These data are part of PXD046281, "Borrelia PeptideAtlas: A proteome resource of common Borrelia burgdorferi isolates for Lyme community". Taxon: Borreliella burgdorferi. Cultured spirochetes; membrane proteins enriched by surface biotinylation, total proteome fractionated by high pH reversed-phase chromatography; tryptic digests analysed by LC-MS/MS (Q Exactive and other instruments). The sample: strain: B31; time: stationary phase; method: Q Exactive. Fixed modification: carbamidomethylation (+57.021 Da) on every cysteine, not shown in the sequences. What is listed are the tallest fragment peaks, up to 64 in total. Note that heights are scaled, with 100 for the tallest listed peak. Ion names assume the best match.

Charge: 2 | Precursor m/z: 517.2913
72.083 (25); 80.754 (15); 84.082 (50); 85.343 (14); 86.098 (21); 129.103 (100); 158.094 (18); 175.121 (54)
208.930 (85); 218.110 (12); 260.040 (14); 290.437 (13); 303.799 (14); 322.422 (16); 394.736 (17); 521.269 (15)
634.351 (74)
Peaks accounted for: nothing assigned
Candidate: none found